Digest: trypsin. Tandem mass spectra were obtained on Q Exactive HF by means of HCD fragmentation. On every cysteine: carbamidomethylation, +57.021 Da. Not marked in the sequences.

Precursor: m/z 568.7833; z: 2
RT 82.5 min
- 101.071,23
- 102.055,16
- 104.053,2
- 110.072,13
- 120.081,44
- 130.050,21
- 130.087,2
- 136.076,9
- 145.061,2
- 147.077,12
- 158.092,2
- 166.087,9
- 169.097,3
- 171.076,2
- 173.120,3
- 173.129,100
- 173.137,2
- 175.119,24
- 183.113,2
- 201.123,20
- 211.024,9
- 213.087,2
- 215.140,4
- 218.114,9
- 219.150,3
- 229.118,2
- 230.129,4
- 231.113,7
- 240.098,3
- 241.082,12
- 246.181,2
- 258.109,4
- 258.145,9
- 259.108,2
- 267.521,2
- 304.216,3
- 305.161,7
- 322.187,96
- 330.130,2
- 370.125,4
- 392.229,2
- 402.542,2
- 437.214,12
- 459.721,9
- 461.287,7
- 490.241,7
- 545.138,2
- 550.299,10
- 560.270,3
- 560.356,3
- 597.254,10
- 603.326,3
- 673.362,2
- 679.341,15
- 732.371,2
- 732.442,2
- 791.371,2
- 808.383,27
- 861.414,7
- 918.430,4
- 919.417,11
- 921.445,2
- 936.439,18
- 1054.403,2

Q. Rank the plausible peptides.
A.
1. SLQEELDFR [very high, 99%]

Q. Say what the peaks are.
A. 101.071 -> Q immonium, 102.055 -> E immonium, 120.081 -> F immonium, 158.092 -> y1-NH3, 173.129 -> a2, 175.119 -> y1, 183.113 -> b2-H2O, 201.123 -> b2, 229.118 -> LD internal, 240.098 -> QE-H2O internal, 258.109 -> QE internal, 305.161 -> y2-NH3, 322.187 -> y2, 437.214 -> y3, 459.721 -> y7-H2O 2+, 550.299 -> y4, 560.270 -> precursor-NH3 2+, 679.341 -> y5, 808.383 -> y6, 918.430 -> y7-H2O, 919.417 -> y7-NH3, 936.439 -> y7

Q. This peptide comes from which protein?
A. Lamin-B2 (LMNB2, Q03252), residues 214 to 222.

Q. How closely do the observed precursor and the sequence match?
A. The calculated m/z equals 568.7828; accordingly, the error equals +1.0 ppm.

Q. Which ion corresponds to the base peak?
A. m/z 173.129 is a2: the first 2 residues (SL), charge 1+, minus CO.